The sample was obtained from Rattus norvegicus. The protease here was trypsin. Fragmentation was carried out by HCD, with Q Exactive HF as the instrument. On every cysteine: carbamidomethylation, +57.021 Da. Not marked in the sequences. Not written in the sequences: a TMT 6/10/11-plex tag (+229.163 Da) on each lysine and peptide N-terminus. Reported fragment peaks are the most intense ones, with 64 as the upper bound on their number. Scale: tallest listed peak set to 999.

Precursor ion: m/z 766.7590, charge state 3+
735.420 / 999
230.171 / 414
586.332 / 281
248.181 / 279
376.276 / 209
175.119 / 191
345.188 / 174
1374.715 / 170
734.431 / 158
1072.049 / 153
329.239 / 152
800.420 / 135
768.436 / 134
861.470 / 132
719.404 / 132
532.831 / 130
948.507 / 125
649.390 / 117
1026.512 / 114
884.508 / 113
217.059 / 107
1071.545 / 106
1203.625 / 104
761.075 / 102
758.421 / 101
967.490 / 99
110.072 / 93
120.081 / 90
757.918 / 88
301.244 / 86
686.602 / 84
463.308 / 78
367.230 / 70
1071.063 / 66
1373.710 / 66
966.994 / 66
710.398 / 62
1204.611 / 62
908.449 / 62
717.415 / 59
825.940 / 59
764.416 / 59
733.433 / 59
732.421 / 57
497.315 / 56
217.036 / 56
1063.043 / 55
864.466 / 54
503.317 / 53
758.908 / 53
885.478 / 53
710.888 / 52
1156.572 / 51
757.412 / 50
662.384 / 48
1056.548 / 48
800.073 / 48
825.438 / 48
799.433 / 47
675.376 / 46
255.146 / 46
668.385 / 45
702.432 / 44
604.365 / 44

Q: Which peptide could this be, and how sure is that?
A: LRPHFLAVCNPDWSK (confidence 99%)

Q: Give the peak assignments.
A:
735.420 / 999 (?)
230.171 / 414 (cleaved tag)
586.332 / 281 (?)
248.181 / 279 (?)
376.276 / 209 (y1)
175.119 / 191 (?)
345.188 / 174 (?)
1374.715 / 170 (?)
734.431 / 158 (?)
1072.049 / 153 (?)
329.239 / 152 (?)
800.420 / 135 (?)
768.436 / 134 (?)
861.470 / 132 (y5)
719.404 / 132 (b10(2+))
532.831 / 130 (b7(2+))
948.507 / 125 (?)
649.390 / 117 (y3)
1026.512 / 114 (?)
884.508 / 113 (?)
217.059 / 107 (?)
1071.545 / 106 (?)
1203.625 / 104 (?)
761.075 / 102 (prec-NH3(3+))
758.421 / 101 (?)
967.490 / 99 (?)
110.072 / 93 (imm H)
120.081 / 90 (imm F)
757.918 / 88 (?)
301.244 / 86 (?)
686.602 / 84 (?)
463.308 / 78 (y2)
367.230 / 70 (?)
1071.063 / 66 (?)
1373.710 / 66 (?)
966.994 / 66 (?)
710.398 / 62 (b10-H2O(2+))
1204.611 / 62 (?)
908.449 / 62 (?)
717.415 / 59 (?)
825.940 / 59 (b12(2+) M+1)
764.416 / 59 (y4)
733.433 / 59 (?)
732.421 / 57 (?)
497.315 / 56 (b6(2+))
217.036 / 56 (?)
1063.043 / 55 (?)
864.466 / 54 (?)
503.317 / 53 (?)
758.908 / 53 (?)
885.478 / 53 (?)
710.888 / 52 (b10-NH3(2+))
1156.572 / 51 (?)
757.412 / 50 (?)
662.384 / 48 (b9(2+))
1056.548 / 48 (?)
800.073 / 48 (?)
825.438 / 48 (b12(2+))
799.433 / 47 (?)
675.376 / 46 (?)
255.146 / 46 (?)
668.385 / 45 (?)
702.432 / 44 (?)
604.365 / 44 (?)

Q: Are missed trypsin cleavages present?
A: Zero missed sites.

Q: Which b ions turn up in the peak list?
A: b6, b7, b9, b10 and b12.

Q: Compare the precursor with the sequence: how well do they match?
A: Theory gives m/z 766.7576; the error is then +1.9 ppm.